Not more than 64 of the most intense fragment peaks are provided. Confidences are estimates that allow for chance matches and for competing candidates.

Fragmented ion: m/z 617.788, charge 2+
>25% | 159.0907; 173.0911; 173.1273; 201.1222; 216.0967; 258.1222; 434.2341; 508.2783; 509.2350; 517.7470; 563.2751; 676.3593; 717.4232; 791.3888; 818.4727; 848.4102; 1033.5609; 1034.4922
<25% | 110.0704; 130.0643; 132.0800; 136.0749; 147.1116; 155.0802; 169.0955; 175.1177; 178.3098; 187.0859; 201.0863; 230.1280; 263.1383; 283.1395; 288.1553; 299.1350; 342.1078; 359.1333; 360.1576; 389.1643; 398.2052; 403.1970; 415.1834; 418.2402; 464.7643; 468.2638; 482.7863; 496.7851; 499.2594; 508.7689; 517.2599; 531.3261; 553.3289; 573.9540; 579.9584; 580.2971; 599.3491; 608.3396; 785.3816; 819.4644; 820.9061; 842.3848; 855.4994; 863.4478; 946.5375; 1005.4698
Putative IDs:
1) AEWGDLETTGR, probability 0.99
Molecular formula: C52H79N15O20
Monoisotopic mass: 1233.5626 Da
Matched intensity: 36%
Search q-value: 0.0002
Observed mass: 1233.561 Da
Order not shown by the fragments: A1-E2, T8-G10
Annotated peaks:
Imm-W	159.0907
a2	173.0911
y1	175.1177
b2	201.0863
internal-WGD	359.1333
internal-ETTG	389.1643
internal-GDLE	415.1834
y4	434.2341
y9-NH3++	509.2350
y9++	517.7470
y5	563.2751
y6	676.3593
y7	791.3888
y8	848.4102
y9	1034.4922
Probable co-eluting peptide: SLSQTVSLTAAR (2+), giving b2 201.1222, b3 288.1553, y4 418.2402, b5 517.2599, y5 531.3261, y7 717.4232, y8 818.4727, y10 1033.5609

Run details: The study covers Yarrowia lipolytica and Rhodotorula toruloides. The proteins underwent trypsin digestion. Fragmentation technique: HCD.